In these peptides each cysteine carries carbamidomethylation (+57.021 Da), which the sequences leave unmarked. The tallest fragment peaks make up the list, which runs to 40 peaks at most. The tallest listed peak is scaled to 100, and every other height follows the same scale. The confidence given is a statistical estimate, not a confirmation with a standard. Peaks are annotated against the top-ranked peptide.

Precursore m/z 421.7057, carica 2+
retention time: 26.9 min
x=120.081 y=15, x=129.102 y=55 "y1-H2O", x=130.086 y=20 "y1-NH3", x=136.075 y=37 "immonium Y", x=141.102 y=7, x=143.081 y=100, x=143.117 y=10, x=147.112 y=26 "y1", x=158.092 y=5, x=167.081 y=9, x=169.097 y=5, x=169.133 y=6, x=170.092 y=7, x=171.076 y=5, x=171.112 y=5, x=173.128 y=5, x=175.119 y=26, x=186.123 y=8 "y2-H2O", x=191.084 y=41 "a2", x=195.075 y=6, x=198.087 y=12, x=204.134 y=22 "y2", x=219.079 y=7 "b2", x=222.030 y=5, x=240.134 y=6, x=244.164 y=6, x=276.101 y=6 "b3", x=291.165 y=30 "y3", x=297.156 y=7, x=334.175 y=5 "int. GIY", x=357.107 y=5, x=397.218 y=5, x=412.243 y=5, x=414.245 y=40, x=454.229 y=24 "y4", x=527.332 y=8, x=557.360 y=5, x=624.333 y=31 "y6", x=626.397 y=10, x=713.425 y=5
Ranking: {"SMGIYSGK": "99%"}
Molecular formula: C36H59N9O12S; Theoretical neutral mass: 841.4004 Da; Error: -4.2 ppm; Bond coverage: 6 of 7; Protein match: MAGE family member B11 (Mageb11, G3UW88); Residues: 209-216; Protein's organism: Mus musculus; Order taken from the database: S1-M2

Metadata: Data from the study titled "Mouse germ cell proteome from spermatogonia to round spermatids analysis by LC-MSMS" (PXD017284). Sampled organism(s): Mus musculus. Recorded for this sample: material: male germ cells; fraction: fraction 3. Enzymatic digestion was performed using trypsin. How were the spectra acquired? On Q Exactive HF, using HCD.